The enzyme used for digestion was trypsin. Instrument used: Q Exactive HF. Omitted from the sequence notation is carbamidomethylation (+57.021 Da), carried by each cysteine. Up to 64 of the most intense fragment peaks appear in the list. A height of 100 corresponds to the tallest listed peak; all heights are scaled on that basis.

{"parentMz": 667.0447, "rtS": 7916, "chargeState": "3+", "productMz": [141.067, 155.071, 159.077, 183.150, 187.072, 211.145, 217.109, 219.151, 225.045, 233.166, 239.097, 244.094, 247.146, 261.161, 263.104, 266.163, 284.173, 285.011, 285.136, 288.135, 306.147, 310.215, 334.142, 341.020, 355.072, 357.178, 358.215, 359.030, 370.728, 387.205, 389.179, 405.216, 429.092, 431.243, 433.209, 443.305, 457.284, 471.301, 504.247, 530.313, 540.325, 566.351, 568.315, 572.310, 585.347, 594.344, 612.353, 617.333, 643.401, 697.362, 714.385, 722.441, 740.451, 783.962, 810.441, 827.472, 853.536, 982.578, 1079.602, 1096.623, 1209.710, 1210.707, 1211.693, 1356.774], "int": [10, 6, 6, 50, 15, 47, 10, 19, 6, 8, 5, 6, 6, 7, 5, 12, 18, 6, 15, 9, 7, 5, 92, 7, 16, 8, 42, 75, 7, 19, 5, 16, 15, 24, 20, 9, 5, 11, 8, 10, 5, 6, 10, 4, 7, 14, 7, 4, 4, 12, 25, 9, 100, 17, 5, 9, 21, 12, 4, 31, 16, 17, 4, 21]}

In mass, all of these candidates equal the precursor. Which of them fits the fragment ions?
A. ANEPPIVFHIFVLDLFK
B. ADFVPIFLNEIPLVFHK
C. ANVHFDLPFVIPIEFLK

Best fit: B
Per candidate, the matched b and y ions number 0 for A, 15 for B and 0 for C.

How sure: 99%
Assigned peaks: y6 = 740.45, b3 = 334.14, internal PI-CO = 183.15, internal PI = 211.15, internal PIF = 358.22, y9 = 1096.62, internal PIFLNE = 714.39, y3 = 431.24, y11 = 1356.77, y7 = 853.54, b4 = 433.21, internal FV-CO = 219.15, y2 = 284.17, y13²⁺ = 783.96, y10 M+1 = 1210.71, a4 = 405.22, y10 = 1209.71, internal FH = 285.14, b2 = 187.07, internal PLVFH = 594.34, y8 = 982.58, y2-H2O = 266.16, internal PIFL = 471.30, y4 = 530.31, internal IF-CO = 233.17, internal FLNE = 504.25, internal LNE = 357.18, internal IF = 261.16, a3 = 306.15, internal PIFLN = 585.35, y6²⁺ = 370.73, a2 = 159.08, internal FV = 247.15, internal NE = 244.09, internal VPI = 310.22, internal FVPI = 457.28, internal DF = 263.10, y5 = 643.40, y9-NH3 = 1079.60